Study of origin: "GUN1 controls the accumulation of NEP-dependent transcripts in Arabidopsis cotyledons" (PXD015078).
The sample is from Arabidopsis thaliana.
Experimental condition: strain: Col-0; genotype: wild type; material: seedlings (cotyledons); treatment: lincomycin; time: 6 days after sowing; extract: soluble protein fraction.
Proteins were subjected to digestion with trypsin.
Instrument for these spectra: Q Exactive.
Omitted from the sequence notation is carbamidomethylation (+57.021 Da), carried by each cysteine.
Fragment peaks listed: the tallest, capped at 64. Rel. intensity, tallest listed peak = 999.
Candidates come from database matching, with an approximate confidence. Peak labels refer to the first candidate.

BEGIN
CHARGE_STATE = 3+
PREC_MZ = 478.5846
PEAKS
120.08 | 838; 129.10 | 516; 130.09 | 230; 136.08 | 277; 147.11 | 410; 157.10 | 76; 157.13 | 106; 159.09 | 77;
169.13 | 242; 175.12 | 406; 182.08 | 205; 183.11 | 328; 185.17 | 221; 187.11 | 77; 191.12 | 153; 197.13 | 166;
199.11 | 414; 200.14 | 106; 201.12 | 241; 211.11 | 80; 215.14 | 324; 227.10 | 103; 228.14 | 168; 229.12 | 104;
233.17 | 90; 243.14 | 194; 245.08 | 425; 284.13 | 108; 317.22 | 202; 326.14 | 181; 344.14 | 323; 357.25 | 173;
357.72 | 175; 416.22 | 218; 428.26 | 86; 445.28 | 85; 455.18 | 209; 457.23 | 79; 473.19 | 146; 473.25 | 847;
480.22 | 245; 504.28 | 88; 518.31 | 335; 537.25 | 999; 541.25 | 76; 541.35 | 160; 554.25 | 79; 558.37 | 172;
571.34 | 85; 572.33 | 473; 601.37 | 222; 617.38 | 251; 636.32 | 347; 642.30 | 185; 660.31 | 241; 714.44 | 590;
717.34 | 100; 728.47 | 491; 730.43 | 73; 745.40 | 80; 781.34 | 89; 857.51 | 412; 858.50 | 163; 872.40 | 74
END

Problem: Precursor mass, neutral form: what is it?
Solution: Result 1432.732 Da; calc: (m/z − 1.00728) × 3.

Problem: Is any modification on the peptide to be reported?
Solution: Yes, this peptide has oxidation on M11.

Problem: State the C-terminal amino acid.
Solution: It is arginine (R).

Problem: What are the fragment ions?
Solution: [(175.12, "y1"), (201.12, "a2"), (211.11, "b2-H2O"), (229.12, "b2"), (326.14, "b3-H2O"), (344.14, "b3"), (416.22, "y4-CH4SO"), (455.18, "b4-H2O"), (457.23, "int DEVL"), (473.19, "b4"), (480.22, "y4"), (537.25, "y5"), (554.25, "b5-H2O"), (636.32, "y6")]

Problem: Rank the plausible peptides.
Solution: EVDEVLLVGGM(+15.99)TR
Reliability: secure
Lower-ranked matches: nothing close

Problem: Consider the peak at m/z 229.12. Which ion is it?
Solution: At m/z 229.12 the ion is b2, which denotes the first 2 residues (EV), charge 1+.